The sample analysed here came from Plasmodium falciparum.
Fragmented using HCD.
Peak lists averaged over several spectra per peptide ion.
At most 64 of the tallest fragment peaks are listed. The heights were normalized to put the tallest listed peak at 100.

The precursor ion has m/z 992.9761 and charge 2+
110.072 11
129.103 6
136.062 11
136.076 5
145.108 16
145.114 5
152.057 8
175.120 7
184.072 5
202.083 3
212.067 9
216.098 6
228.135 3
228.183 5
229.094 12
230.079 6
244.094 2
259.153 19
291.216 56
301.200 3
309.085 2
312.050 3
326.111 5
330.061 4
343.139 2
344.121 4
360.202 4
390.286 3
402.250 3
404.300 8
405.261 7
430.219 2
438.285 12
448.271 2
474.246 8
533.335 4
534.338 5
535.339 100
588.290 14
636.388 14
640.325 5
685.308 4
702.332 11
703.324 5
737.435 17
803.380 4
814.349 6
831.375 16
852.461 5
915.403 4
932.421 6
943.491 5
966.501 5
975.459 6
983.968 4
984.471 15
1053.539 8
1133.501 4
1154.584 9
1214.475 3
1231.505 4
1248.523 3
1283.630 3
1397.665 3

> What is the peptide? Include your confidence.
(itraq4)-NTNNNETSNDTTPFK(itraq4)
Match confidence: almost certain, 99%
Not ruled out: none

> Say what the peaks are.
{"intact tag": 145.108, "int. SN-H2O": 184.072, "int. SN": 202.083, "int. TN": 216.098, "int. NN": 229.094, "int. ND": 230.079, "int. NE": 244.094, "b1": 259.153, "y1": 291.216, "int. NNN": 343.139, "b2": 360.202, "y2": 438.285, "b3": 474.246, "y3": 535.339, "b4": 588.290, "y4": 636.388, "b5-NH3": 685.308, "b5": 702.332, "b5 iso1": 703.324, "y5": 737.435, "a6": 803.380, "b6-NH3": 814.349, "b6": 831.375, "y6": 852.461, "b7-NH3": 915.403, "b7": 932.421, "y7": 966.501, "p-H2O 2+": 983.968, "p-NH3 2+": 984.471, "y8": 1053.539, "b9": 1133.501, "y9": 1154.584, "b10-NH3": 1231.505, "b10": 1248.523, "y10": 1283.630, "y11": 1397.665}

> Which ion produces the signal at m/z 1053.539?
At m/z 1053.539: y8, corresponding to the last 8 residues (SNDTTPFK), charge 1+.